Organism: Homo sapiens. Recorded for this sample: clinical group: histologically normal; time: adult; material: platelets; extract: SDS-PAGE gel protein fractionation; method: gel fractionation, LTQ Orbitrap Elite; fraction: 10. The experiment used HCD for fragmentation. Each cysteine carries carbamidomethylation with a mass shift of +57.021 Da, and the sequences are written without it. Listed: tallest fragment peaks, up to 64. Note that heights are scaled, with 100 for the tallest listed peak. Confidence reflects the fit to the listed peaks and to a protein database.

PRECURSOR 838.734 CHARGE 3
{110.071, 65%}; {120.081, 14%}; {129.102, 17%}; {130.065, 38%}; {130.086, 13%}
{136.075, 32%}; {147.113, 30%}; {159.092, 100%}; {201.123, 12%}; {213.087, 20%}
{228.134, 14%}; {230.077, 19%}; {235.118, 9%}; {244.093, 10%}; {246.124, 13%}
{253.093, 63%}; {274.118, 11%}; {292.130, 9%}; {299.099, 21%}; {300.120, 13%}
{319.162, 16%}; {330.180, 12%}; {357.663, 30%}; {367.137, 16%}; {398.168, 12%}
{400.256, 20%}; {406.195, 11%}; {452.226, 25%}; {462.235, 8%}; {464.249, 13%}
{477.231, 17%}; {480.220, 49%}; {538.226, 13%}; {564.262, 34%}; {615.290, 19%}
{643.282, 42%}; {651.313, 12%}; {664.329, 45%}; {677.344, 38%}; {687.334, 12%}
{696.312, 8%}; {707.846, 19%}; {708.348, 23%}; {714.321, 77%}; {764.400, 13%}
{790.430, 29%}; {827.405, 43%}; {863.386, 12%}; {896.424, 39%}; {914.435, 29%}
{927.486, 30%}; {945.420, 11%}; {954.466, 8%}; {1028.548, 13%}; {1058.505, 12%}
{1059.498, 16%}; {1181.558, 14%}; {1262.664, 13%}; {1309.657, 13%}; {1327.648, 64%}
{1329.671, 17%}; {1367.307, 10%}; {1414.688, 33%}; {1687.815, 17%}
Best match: HDGGIYAISWSPDSTHLLSASGDK
Estimated confidence: confident, 99%
Runners-up: -
PTMs: none
Elemental formula: C110H164N30O38
Calculated monoisotopic mass: 2513.1823 Da
Cleavages seen: 18 of 23
Protein match: WD repeat-containing protein 1 (WDR1, O75083)
Location: 233-256
Taxon: Homo sapiens
Stretches of unproven order: H1-D2, P12-S14, G22-D23
Assignments:
y1 147.113
y3 319.162
y4 406.195
y5 477.231
y6 564.262
y7 677.344
y8 790.430
y9 927.486
y9^2+ 464.249
y10 1028.548
y13 1327.648
y13^2+ 664.329
y14 1414.688
y14^2+ 707.846
b2 253.093
b4 367.137
b5 480.220
b6 643.282
b7 714.321
b7^2+ 357.663
b8 827.405
b9 914.435
y1-H2O 129.102
y1-NH3 130.086
y6-NH3^2+ 274.118
b7-H2O 696.312
b9-H2O 896.424
a5 452.226
a6 615.290
int IS 201.123
int PD 213.087
int GGI 228.134
int DGG 230.077
int SPD 300.120
int PDSTH 538.226
int PDSTHL 651.313
Imm-H 110.071
Imm-Y 136.075
Imm-W 159.092
y14^2+ iso1 708.348